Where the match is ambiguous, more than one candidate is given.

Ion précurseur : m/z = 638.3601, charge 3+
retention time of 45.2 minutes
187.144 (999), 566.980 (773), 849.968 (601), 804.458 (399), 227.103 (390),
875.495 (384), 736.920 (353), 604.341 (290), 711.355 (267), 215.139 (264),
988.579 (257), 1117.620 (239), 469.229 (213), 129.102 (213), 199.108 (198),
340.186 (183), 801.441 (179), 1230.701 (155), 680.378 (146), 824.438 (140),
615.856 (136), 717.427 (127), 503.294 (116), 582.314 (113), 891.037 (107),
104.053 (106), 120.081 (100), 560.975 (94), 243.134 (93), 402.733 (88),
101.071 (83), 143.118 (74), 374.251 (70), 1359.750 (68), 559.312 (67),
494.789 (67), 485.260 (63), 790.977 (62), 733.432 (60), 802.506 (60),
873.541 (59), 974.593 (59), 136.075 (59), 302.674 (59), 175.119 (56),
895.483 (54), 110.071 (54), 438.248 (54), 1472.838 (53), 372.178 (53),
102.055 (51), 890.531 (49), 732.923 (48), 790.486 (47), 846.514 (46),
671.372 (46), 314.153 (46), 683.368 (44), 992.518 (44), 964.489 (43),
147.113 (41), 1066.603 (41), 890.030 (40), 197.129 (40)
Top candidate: TLPELELELASLTEKAR (high)
Mods: none; Formula: C84H145N21O29; Monoisotopic mass: 1912.0517 Da; Precursor mass error: +3.5 ppm; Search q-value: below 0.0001; Taxon: Akkermansia muciniphila; Measured neutral mass: 1912.058 Da; Stretches of unproven order: T1-L2, K15-A16
Fragment assignments:
- 102.055: E immonium
- 175.119: y1
- 187.144: a2
- 197.129: b2-H2O
- 199.108: int(PE-CO)
- 215.139: b2
- 227.103: int(PE)
- 243.134: int(EL)
- 302.674: y5^2
- 340.186: int(LPE)
- 372.178: int(ELE)
- 374.251: y3
- 402.733: y7^2
- 438.248: y8^2
- 469.229: int(PELE)
- 485.260: int(ELEL)
- 494.789: y9^2
- 503.294: y4
- 559.312: y10^2
- 566.980: y15^3
- 582.314: int(PELEL)
- 604.341: y5
- 615.856: y11^2
- 671.372: y12-H2O^2
- 680.378: y12^2
- 711.355: int(PELELE)
- 717.427: y6
- 736.920: y13^2
- 801.441: y14^2
- 804.458: y7
- 849.968: y15^2
- 875.495: y8
- 988.579: y9
- 1117.620: y10
- 1230.701: y11
- 1359.750: y12
- 1472.838: y13

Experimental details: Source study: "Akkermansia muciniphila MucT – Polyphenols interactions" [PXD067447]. This sample is of Akkermansia muciniphila ATCC BAA-835 origin. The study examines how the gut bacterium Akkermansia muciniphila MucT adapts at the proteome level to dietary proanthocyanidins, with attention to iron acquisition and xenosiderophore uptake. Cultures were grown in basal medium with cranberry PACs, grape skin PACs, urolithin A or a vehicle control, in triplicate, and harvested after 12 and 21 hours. Experimental condition: strain: MucT (ATCC BAA-835); material: cells; medium: basal medium; treatment: vehicle control; time: 21 h. The sample was digested using trypsin. The instrument was Orbitrap Exploris 480, and the fragmentation method was HCD.